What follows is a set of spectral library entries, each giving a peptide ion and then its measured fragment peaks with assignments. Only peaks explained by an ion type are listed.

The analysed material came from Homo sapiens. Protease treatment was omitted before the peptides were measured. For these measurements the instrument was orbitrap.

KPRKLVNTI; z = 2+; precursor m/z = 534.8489
74.0600; I=32 = Imm-T
84.0811; I=234 = Imm-K-NH3
86.0969; I=91 = Imm-L/I
132.1018; I=29 = y1
215.1398; I=15 = y2-H2O
233.1490; I=74 = y2
329.1840; I=14 = y3-H2O
361.7570; I=16 = b6++
460.2937; I=71 = b8-H2O++
460.7899; I=111 = b8-NH3++
623.4368; I=40 = b5
694.5037; I=35 = a6
722.5026; I=161 = b6
819.5234; I=78 = b7-NH3
836.5438; I=245 = b7
909.6007; I=75 = a8
937.5940; I=351 = b8
940.5935; I=110 = y8
1068.6903; I=999 = parent
Chance of being right: 99%

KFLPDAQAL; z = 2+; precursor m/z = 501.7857
70.0658; I=155 = Imm-P
84.0451; I=284 = Imm-Q-NH3
84.0816; I=414 = Imm-K-NH3
86.0969; I=999 = Imm-L/I
101.0715; I=241 = Imm-Q
101.1078; I=57 = a1
120.0810; I=140 = Imm-F
132.1019; I=811 = y1
200.1030; I=86 = AQ internal
203.1389; I=421 = y2
213.0870; I=129 = PD internal
258.1616; I=41 = b2-H2O
276.1703; I=33 = b2
284.1242; I=168 = PDA internal
313.1850; I=29 = y3-H2O
336.6897; I=81 = b6++
361.2616; I=48 = a3
371.2458; I=256 = b3-H2O
389.2542; I=427 = b3
412.1834; I=491 = PDAQ internal
483.2193; I=154 = PDAQA internal
601.3336; I=462 = b5
614.3110; I=140 = y6
672.3708; I=379 = b6
772.4366; I=29 = a7
783.4075; I=128 = b7-NH3
800.4257; I=483 = b7
854.4419; I=37 = b8-NH3
Chance of being right: 99%

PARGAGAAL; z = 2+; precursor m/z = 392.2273
86.0968; I=471 = Imm-L/I
101.0715; I=20 = GA-CO internal
129.0660; I=46 = GA internal
132.1016; I=540 = y1
141.1024; I=21 = a2
200.1021; I=11 = AGA internal
203.1384; I=107 = y2
255.6414; I=16 = b6++
325.1979; I=34 = b3
453.2554; I=48 = b5
510.2753; I=55 = b6
553.3206; I=75 = a7
564.2850; I=69 = b7-NH3
581.3127; I=974 = b7
615.3583; I=67 = y7
624.3556; I=662 = a8
635.3253; I=18 = b8-NH3
652.3505; I=999 = b8
Chance of being right: 95%

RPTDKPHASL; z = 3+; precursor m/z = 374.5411
84.0811; I=224 = Imm-K-NH3
86.0969; I=999 = Imm-L/I
110.0714; I=169 = Imm-H
112.0869; I=38 = Imm-R-NH3
132.1018; I=210 = y1
159.0755; I=26 = AS internal
201.1228; I=41 = y2-H2O
219.1341; I=137 = y2
235.1186; I=175 = PH internal
254.1600; I=97 = b2
337.1972; I=31 = b3-H2O
355.2090; I=34 = b3
407.7208; I=72 = b7-H2O++
470.2355; I=347 = b4
486.7517; I=36 = b9-H2O++
524.2799; I=64 = y5
598.3282; I=38 = b5
804.4421; I=115 = a7
815.4164; I=99 = b7-NH3
832.4399; I=748 = b7
875.4851; I=201 = a8
885.4580; I=36 = b8-H2O
903.4711; I=232 = b8
962.5156; I=149 = a9
990.5140; I=231 = b9
Chance of being right: 99%